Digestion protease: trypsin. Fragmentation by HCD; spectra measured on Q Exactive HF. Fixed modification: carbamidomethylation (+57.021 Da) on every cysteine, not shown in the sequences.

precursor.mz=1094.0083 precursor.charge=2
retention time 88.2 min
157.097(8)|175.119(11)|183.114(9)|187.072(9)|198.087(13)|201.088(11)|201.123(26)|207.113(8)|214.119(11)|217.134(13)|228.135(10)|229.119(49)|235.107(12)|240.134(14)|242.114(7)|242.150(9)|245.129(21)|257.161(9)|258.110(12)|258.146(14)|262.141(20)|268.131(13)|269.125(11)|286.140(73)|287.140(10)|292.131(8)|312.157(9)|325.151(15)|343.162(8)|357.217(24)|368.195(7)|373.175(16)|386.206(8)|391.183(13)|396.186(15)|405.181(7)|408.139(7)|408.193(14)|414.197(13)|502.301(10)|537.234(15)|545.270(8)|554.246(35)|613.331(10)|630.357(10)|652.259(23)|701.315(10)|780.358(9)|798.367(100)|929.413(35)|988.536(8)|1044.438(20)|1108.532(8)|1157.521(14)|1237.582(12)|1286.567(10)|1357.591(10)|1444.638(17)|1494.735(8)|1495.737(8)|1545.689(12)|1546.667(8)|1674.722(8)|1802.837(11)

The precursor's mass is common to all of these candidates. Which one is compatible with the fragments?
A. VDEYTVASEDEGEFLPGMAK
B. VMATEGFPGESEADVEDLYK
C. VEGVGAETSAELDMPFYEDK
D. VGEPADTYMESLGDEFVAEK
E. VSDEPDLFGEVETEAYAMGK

Candidate C: VEGVGAETSAELDMPFYEDK.

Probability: 99%
Peak annotations: y2 = 262.141, y3 = 391.183, y4 = 554.246, y5 = 701.315, y6 = 798.367, y7 = 929.413, y8 = 1044.438, y9 = 1157.521, y10 = 1286.567, y11 = 1357.591, y12 = 1444.638, y13 = 1545.689, y14 = 1674.722, b2 = 229.119, b3 = 286.140, y3-H2O = 373.175, y6-H2O = 780.358, b3-H2O = 268.131, a2 = 201.123, a3 = 258.146, int GV = 157.097, int EG = 187.072, int AE = 201.088, int GVG = 214.119, int PF-CO = 217.134, int VGA = 228.135, int PF = 245.129, int GAE = 258.110, int EGVG = 343.162, int YED = 408.139, int PFY = 408.193, int PFYE = 537.234, int PFYED = 652.259